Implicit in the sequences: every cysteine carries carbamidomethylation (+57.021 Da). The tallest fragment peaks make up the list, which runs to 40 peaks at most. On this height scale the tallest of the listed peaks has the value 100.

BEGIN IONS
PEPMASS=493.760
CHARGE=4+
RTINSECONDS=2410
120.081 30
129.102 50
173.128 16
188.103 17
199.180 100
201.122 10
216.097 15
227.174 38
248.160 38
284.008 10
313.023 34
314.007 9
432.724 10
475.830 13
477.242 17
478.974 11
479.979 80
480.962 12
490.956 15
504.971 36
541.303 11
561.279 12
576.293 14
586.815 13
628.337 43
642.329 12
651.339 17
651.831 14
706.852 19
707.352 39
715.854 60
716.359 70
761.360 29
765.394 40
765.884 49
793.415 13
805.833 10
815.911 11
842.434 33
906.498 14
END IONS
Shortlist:
  LLN[Deamidated]TVEETTKDVSGLHSK: 98%
Share of listed intensity explained: 54%; Bonds covered: 9 of 17; Protein: Kinesin-like protein KIF11 (KIF11, P52732); Protein positions: 499-516; Organism: Homo sapiens; Observed mass: 1971.011 Da; Stretches of unproven order: T8-K10, D11-V12, G14-K18
Fragment assignments: 129.102 y1-H2O, 173.128 int TV-CO, 199.180 a2, 201.122 int TV, 227.174 b2, 541.303 y5, 586.815 y11^2, 628.337 y6, 642.329 y12-H2O^2, 651.339 y12^2, 706.852 y13-H2O^2, 707.352 b13-H2O^2, 715.854 y13^2, 716.359 b13^2, 765.394 y14^2, 815.911 y15^2, 842.434 y8

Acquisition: Sample source (organism): Homo sapiens. Peptides were produced with trypsin as the protease. Precursors were fragmented using HCD.